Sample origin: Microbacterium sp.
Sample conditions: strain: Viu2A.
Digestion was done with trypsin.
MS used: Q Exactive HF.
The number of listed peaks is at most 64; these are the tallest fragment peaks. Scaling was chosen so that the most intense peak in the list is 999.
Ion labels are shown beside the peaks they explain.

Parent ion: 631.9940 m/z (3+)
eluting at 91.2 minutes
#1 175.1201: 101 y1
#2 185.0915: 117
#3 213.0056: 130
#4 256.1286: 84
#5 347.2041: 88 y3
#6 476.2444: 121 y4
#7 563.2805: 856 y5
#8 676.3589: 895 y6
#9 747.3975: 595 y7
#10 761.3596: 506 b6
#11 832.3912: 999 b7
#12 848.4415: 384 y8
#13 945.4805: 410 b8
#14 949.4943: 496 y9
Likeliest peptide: LNRFDDAITTALSETAR
Confidence: 0.99
Other possibilities: n/a
PTMs: none; Chemical formula: C80H132N24O29; Monoisotopic mass: 1892.9592 Da; Precursor mass error: +0.5 ppm; Explained intensity: 94%; Bond coverage: 10 of 16; From protein: ATP-dependent RNA helicase DeaD (deaD, A0AAD4A0C5); Position in protein: 391-407; Neutral mass: 1892.960 Da; Residues the ladder does not order: L1-D6, T15-A16